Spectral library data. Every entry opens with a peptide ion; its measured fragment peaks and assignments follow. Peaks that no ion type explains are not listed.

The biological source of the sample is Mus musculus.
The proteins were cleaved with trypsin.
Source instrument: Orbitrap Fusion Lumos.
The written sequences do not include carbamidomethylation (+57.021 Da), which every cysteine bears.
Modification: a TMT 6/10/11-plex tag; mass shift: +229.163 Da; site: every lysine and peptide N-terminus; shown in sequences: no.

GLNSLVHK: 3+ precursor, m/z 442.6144
mz:110.071 int:23 "imm H"
mz:230.170 int:36 "intact tag"
mz:237.135 int:3 "internal-VH"
mz:287.192 int:9 "b1+"
mz:359.249 int:2 "y1-NH3+"
mz:372.281 int:9 "a2+"
mz:376.276 int:60 "y1+"
mz:400.276 int:25 "b2+"
mz:486.323 int:6 "a3+"
mz:495.324 int:3 "y2-H2O+"
mz:513.334 int:100 "y2+"
mz:573.356 int:29 "a4+"
mz:583.340 int:18 "b4-H2O+"
mz:601.351 int:83 "b4+"
mz:612.403 int:15 "y3+"
mz:686.439 int:20 "a5+"
mz:696.423 int:4 "b5-H2O+"
mz:714.434 int:27 "b5+"
mz:725.486 int:2 "y4+"
mz:785.509 int:4 "a6+"
mz:813.503 int:4 "b6+"
Est. probability: 0.99

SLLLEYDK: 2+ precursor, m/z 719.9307
mz:227.175 int:4 "internal-LL"
mz:230.170 int:100 "intact tag"
mz:243.133 int:4 "internal-LE"
mz:289.207 int:15 "a1+"
mz:317.202 int:45 "b1+"
mz:376.275 int:77 "y1+"
mz:402.291 int:16 "a2+"
mz:412.276 int:7 "b2-H2O+"
mz:430.286 int:57 "b2+"
mz:491.303 int:14 "y2+"
mz:515.375 int:7 "a3+"
mz:543.370 int:45 "b3+"
mz:628.460 int:5 "a4+"
mz:654.365 int:21 "y3+"
mz:656.455 int:17 "b4+"
mz:783.408 int:17 "y4+"
mz:785.497 int:18 "b5+"
mz:896.492 int:16 "y5+"
mz:1009.579 int:7 "y6+"
mz:1063.587 int:5 "b7+"
Est. probability: 0.99

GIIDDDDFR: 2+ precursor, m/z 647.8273
mz:112.087 int:3 "imm R-NH3"
mz:120.080 int:10 "imm F"
mz:158.092 int:6 "y1-NH3+"
mz:175.118 int:33 "y1+"
mz:230.170 int:46 "intact tag"
mz:287.192 int:13 "b1+"
mz:305.160 int:9 "y2-NH3+"
mz:322.187 int:100 "y2+"
mz:372.280 int:13 "a2+"
mz:400.276 int:15 "b2+"
mz:437.214 int:11 "y3+"
mz:513.359 int:9 "b3+"
mz:552.240 int:6 "y4+"
mz:628.387 int:19 "b4+"
mz:667.270 int:10 "y5+"
mz:743.413 int:12 "b5+"
mz:858.440 int:11 "b6+"
mz:973.467 int:30 "b7+"
Est. probability: 0.99

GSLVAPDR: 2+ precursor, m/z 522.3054
mz:112.087 int:8 "imm R-NH3"
mz:141.102 int:2 "internal-AP-CO"
mz:157.108 int:2 "y1-H2O+"
mz:158.092 int:10 "y1-NH3+"
mz:169.097 int:3 "internal-AP"
mz:175.119 int:100 "y1+"
mz:185.092 int:4 "internal-PD-CO"
mz:213.087 int:13 "internal-PD"
mz:230.170 int:35 "intact tag"
mz:259.196 int:5 "a1+"
mz:273.119 int:11 "y2-NH3+"
mz:284.124 int:4 "internal-APD"
mz:287.191 int:10 "b1+"
mz:290.146 int:2 "y2+"
mz:346.228 int:10 "a2+"
mz:356.212 int:2 "b2-H2O+"
mz:370.172 int:48 "y3-NH3+"
mz:374.223 int:32 "b2+"
mz:387.198 int:15 "y3+"
mz:441.209 int:15 "y4-NH3+"
mz:458.235 int:11 "y4+"
mz:459.312 int:21 "a3+"
mz:469.296 int:4 "b3-H2O+"
mz:487.308 int:71 "b3+"
mz:513.300 int:6 "prec-H2O++"
mz:557.304 int:9 "y5+"
mz:558.381 int:20 "a4+"
mz:586.376 int:94 "b4+"
mz:629.418 int:7 "a5+"
mz:657.413 int:60 "b5+"
mz:670.389 int:5 "y6+"
mz:757.420 int:7 "y7+"
mz:869.493 int:24 "b7+"
Est. probability: 0.99

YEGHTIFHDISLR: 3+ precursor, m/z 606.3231
mz:110.071 int:67 "imm H"
mz:120.080 int:6 "imm F"
mz:158.092 int:7 "y1-NH3+"
mz:173.128 int:6 "internal-IS-CO"
mz:175.118 int:30 "y1+"
mz:201.123 int:8 "internal-IS"
mz:230.170 int:42 "intact tag"
mz:253.093 int:23 "internal-HD"
mz:257.139 int:10 "internal-FH-CO"
mz:271.176 int:5 "y2-NH3+"
mz:285.134 int:21 "internal-FH"
mz:316.149 int:5 "internal-DIS"
mz:358.208 int:8 "y3-NH3+"
mz:365.238 int:7 "a1+"
mz:366.177 int:8 "internal-HDI"
mz:375.234 int:12 "y3+"
mz:393.233 int:14 "b1+"
mz:400.161 int:23 "internal-FHD"
mz:456.742 int:7 "b6-H2O++"
mz:488.319 int:73 "y4+"
mz:494.281 int:8 "a2+"
mz:513.245 int:4 "internal-IFHD"
mz:551.301 int:6 "y9++"
mz:579.297 int:96 "b3+"
mz:586.316 int:5 "y5-NH3+"
mz:603.346 int:45 "y5+"
mz:610.826 int:6 "y10-H2O++"
mz:688.361 int:100 "a4+"
mz:716.356 int:76 "b4+"
mz:740.405 int:58 "y6+"
mz:789.407 int:18 "a5+"
mz:799.393 int:55 "b5-H2O+"
mz:817.404 int:57 "b5+"
mz:887.472 int:54 "y7+"
mz:930.490 int:5 "b6+"
mz:1000.555 int:13 "y8+"
mz:1101.605 int:8 "y9+"
mz:1329.641 int:10 "b9+"
Est. probability: 0.99

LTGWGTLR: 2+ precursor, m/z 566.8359
mz:158.092 int:13 "y1-NH3+"
mz:175.118 int:48 "y1+"
mz:230.169 int:100 "intact tag"
mz:315.258 int:13 "a1+"
mz:343.253 int:20 "b1+"
mz:444.301 int:12 "b2+"
mz:446.272 int:7 "y4+"
mz:501.322 int:18 "b3+"
mz:659.405 int:19 "a4+"
mz:687.402 int:13 "b4+"
mz:689.373 int:8 "y6+"
mz:744.422 int:32 "b5+"
mz:790.418 int:42 "y7+"
mz:817.473 int:16 "a6+"
mz:827.459 int:9 "b6-H2O+"
mz:845.469 int:38 "b6+"
Est. probability: 0.99